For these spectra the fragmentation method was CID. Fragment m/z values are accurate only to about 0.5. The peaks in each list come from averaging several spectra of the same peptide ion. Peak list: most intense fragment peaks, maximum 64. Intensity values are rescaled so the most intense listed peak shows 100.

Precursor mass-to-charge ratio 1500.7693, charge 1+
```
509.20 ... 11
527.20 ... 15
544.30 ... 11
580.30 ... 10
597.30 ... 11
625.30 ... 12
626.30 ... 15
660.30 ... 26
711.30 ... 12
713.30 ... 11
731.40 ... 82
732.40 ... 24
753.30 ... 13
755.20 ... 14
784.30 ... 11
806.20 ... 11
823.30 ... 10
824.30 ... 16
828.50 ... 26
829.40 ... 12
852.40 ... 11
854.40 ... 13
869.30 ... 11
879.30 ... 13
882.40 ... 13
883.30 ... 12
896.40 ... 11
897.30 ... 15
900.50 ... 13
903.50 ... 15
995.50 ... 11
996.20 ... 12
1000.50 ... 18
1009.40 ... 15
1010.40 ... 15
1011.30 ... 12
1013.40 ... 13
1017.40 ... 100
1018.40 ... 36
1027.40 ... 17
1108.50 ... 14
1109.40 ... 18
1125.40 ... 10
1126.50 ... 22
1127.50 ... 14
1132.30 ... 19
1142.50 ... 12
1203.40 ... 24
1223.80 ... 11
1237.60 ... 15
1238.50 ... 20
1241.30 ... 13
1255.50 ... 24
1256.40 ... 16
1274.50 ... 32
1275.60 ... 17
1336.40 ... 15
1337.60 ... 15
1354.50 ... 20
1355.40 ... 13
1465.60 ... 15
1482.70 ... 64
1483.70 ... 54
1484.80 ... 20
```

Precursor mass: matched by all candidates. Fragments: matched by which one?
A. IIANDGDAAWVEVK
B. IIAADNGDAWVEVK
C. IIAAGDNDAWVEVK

Answer B: IIAADNGDAWVEVK. How many b and y ions does each candidate match? 9 for A, 11 for B and 9 for C.

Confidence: very high
Peak annotations: 660.30 is y5; 713.30 is y6-H2O; 731.40 is y6; 732.40 is y6 M+1; 823.30 is b9-H2O; 1009.40 is b10-H2O; 1017.40 is y9; 1018.40 is y9 M+1; 1027.40 is b10; 1108.50 is b11-H2O; 1126.50 is b11; 1127.50 is b11 M+1; 1203.40 is y11; 1255.50 is b12; 1256.40 is b12 M+1; 1274.50 is y12; 1275.60 is y12 M+1; 1354.50 is b13; 1355.40 is b13 M+1; 1482.70 is prec-H2O